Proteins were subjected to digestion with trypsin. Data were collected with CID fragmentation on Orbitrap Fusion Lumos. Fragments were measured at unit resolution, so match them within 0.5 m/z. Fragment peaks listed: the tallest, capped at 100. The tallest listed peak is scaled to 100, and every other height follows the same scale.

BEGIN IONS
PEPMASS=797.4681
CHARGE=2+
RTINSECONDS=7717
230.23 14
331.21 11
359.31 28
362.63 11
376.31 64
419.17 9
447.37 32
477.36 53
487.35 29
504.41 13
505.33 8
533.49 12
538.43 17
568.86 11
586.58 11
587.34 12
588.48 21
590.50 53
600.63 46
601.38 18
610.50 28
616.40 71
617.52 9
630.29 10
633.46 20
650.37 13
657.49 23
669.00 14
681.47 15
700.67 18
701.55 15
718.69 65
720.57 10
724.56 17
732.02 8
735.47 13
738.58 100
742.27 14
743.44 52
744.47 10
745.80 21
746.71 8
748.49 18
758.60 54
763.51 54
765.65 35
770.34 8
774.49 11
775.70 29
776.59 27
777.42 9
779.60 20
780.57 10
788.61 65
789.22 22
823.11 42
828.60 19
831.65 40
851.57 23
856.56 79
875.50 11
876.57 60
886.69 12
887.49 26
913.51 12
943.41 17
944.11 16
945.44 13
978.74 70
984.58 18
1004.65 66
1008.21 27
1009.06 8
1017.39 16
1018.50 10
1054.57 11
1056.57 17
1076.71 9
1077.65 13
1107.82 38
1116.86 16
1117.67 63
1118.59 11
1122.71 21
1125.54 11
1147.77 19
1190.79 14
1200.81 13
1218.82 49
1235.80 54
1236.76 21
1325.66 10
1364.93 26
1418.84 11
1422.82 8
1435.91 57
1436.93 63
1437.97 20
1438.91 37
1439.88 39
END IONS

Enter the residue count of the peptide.
9 residues in total.

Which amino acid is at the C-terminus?
Lysine, symbol K.

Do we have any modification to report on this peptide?
Yes, as follows: a TMT 6/10/11-plex tag on the N-terminus and a TMT 6/10/11-plex tag on K9.

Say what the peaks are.
376.31 (y1 +K[TMT6plex]); 477.36 (y2 +T); 590.50 (y3 +L); 718.69 (y4 +Q); 831.65 (y5 +L); 978.74 (y6 +F); 1107.82 (y7 +E); 1235.80 (y8 +Q); 359.31 (b1 +[TMT6plex]-E); 487.35 (b2 +Q); 616.40 (b3 +E); 763.51 (b4 +F); 876.57 (b5 +L); 1004.65 (b6 +Q); 1117.67 (b7 +L); 1218.82 (b8 +T); 1200.81 (b8-H2O); 588.48 (a3); 735.47 (a4); 1190.79 (a8); 788.61 (precursor-H2O 2+); 617.52 (b3 isotope); 1118.59 (b7 isotope); 1236.76 (y8 isotope)

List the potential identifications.
[TMT6plex]-EQEFLQLTK[TMT6plex], probability 99%